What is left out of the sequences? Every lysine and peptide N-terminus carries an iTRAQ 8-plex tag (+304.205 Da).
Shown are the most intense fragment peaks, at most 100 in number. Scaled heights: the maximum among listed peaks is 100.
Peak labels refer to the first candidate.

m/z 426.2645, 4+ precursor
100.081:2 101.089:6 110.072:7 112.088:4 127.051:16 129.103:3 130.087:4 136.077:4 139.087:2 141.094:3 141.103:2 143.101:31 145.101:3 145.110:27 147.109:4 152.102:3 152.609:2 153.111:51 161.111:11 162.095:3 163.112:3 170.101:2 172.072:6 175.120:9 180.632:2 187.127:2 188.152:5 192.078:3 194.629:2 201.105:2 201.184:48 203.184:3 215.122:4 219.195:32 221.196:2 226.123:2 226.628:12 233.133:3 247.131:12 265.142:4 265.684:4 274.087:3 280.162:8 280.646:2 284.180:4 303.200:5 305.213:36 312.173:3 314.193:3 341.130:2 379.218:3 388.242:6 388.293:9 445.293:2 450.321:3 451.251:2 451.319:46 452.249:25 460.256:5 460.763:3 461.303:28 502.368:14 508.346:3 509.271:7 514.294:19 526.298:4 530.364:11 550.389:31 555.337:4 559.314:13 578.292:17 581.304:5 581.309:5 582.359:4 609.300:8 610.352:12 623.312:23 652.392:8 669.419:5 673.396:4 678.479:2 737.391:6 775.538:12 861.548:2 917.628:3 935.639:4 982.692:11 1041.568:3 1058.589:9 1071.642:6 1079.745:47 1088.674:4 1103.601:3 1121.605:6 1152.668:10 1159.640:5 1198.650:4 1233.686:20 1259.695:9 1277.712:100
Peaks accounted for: y1 +K at 451.319; y2 +V at 550.389; y3 +K at 982.692; y4 +P at 1079.745; b1 +M[Oxidation] at 452.249; b2 +G at 509.271; b3 +N at 623.312; b5 +PK at 1152.668; b3-CH4SO at 559.314; b5-CH4SO at 1088.674; cleaved tag at 305.213
Leading candidate: M[Oxidation]GNPKVK [99%]
Mass error: -5.1 ppm | Intensity explained: 25% | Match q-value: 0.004 | Peptide ends: one end was not made by the enzyme | Residues the ladder does not order: none

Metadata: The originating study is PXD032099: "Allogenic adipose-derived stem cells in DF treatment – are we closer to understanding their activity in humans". The material is from Homo sapiens. Experimental condition: material: wound scraping; clinical group: neuropathic diabetic foot ulcer. The protein sample was treated with trypsin for digestion. The spectra were recorded on Q Exactive. These are deconvoluted peaks, so an ion of higher charge, the precursor included, can appear at its 1+ m/z.